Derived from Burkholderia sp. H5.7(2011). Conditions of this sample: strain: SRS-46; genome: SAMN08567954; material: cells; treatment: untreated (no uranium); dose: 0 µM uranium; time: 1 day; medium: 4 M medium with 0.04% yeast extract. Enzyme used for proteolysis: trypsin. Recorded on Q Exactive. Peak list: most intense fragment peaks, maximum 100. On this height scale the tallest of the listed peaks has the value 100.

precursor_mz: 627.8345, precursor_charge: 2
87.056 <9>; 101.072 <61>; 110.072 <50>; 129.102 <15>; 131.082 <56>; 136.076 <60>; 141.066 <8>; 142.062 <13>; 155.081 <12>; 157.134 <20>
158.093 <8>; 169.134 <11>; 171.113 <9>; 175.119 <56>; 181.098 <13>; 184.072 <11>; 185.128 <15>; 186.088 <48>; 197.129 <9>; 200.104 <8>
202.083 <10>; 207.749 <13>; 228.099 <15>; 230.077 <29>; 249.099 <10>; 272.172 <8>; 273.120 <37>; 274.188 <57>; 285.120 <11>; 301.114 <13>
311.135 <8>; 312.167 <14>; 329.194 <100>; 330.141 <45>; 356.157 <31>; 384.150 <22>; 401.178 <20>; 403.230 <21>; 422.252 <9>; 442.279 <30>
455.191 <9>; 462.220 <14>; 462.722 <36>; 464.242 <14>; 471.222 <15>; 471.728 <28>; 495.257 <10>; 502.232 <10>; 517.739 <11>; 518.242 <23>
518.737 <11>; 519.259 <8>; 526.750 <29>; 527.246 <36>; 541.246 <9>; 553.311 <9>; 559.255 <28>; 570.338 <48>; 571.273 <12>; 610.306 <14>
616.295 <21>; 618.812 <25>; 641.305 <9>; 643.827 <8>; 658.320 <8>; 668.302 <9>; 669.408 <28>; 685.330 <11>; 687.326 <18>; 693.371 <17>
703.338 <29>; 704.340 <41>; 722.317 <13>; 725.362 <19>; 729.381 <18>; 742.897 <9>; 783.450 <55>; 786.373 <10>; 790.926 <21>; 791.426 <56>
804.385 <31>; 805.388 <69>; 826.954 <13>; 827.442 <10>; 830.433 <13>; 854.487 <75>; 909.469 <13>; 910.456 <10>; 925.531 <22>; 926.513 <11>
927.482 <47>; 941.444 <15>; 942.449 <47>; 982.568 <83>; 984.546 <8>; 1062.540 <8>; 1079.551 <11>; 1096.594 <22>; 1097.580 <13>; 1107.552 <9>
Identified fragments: 87.06 imm N, 101.07 imm Q, 131.08 a_1, 158.09 y_1-NH3, 175.12 y_1, 200.10 internal GAA, 273.12 b_2, 312.17 y_3-NH3, 329.19 y_3, 330.14 b_3, 384.15 b_4-NH3, 401.18 b_4, 442.28 y_4, 455.19 b_5-NH3, 553.31 y_5-NH3, 570.34 y_5, 668.30 b_7-NH3, 669.41 y_6, 685.33 b_7, 783.45 y_7, 854.49 y_8, 925.53 y_9, 1062.54 b_11-H2O, 1079.55 y_11-NH3, 1096.59 y_11
Candidate sequences:
1. [Carbamidomethyl]-TNGAANVQLPGR (0.85)
Formula: C51H87N19O18; Calculated monoisotopic mass: 1253.6476 Da; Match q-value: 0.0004; Measured neutral mass: 1253.654 Da